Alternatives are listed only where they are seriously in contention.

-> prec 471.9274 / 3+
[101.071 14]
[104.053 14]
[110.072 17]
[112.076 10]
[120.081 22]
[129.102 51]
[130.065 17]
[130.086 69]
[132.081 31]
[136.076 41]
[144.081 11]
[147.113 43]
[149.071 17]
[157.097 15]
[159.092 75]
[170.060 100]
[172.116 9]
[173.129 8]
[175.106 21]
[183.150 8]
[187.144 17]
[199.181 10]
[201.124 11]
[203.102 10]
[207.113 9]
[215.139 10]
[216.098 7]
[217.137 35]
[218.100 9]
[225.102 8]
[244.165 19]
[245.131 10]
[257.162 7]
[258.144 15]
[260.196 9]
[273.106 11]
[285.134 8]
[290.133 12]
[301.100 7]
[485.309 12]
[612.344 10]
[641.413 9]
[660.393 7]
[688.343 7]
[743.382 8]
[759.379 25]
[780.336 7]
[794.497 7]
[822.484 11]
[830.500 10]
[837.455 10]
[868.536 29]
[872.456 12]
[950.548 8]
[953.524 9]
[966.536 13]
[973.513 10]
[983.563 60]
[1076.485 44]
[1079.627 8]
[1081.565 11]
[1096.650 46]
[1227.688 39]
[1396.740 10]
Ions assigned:
101.07 → imm(Q)
104.05 → imm(M)
129.10 → y1-H2O
130.09 → y1-NH3
147.11 → y1
159.09 → imm(W)
257.16 → y2-H2O
258.14 → y2-NH3
290.13 → a2
485.31 → y4
641.41 → y5
868.54 → y7
966.54 → y8-NH3
983.56 → y8
1079.63 → y9-NH3
1096.65 → y9
1227.69 → y10
Candidate sequences:
1. WMLDNLRPIQK - 0.99
PTMs: none | Chemical formula: C64H104N18O16S | Calculated mass: 1412.7598 Da | Matched intensity: 42% | Residues whose order the peaks leave open: N5-L6, P8-Q10

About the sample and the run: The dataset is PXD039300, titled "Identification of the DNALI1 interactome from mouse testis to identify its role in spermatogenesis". Sample species: Mus musculus. The sample: material: testis; genotype: wild type; treatment: anti-DNALI1 immunoprecipitation; extract: anti-DNALI1 immunoprecipitate; method: Orbitrap Fusion HCD DDA. The digest was prepared with trypsin. Charge deconvolution was applied to those fragments whose charge was readable.